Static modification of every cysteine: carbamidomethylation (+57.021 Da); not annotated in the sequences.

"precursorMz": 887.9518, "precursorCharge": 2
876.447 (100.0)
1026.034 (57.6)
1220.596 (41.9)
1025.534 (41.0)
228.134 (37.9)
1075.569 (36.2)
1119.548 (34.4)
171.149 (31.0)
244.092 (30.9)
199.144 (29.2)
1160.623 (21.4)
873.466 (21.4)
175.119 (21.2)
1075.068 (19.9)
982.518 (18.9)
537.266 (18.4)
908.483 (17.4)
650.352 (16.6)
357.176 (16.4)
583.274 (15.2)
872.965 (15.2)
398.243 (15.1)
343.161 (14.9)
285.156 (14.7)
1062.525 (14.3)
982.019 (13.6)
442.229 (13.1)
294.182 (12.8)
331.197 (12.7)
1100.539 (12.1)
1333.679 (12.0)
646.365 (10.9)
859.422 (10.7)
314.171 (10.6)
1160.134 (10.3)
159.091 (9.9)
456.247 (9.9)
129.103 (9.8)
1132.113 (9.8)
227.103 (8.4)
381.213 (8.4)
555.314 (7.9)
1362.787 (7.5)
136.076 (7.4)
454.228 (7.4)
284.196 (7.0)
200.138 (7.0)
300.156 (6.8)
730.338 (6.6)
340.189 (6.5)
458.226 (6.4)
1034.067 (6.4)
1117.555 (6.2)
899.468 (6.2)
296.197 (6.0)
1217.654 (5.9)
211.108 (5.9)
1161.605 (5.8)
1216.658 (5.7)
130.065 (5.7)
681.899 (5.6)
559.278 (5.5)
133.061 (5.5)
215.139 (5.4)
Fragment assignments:
- y2, 294.182
- y4, 537.266
- y5, 650.352
- y7, 876.447
- y8, 1062.525
- y9, 1119.548
- y10, 1220.596
- y11, 1333.679
- b2, 199.144
- b3, 314.171
- b4, 442.229
- b5, 555.314
- b8, 899.468
- y1-H2O, 129.103
- y7-NH3, 859.422
- a2, 171.149
- internal PEL, 340.189
- internal VDQ, 343.161
- internal DQL, 357.176
- internal PELN, 454.228
- internal VDQL, 456.247
- internal DQLT, 458.226
- internal PELNE, 583.274
- internal PELNEF, 730.338
- immonium W, 159.091
Rank 1: VVDQLTGWPELNEFK
P(correct): 0.99
Not ruled out: none
Modified residues: none; Elemental formula: C82H123N19O25; Calculated mass: 1773.8938 Da; Residues whose order the peaks leave open: P9-E10, N12-E13, F14-K15

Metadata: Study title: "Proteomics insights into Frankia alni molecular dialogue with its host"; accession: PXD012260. Material from Frankia alni ACN14a was analysed. The sample: strain: ACN14a. Enzyme used for proteolysis: trypsin. Mass spectrometer used: Q Exactive.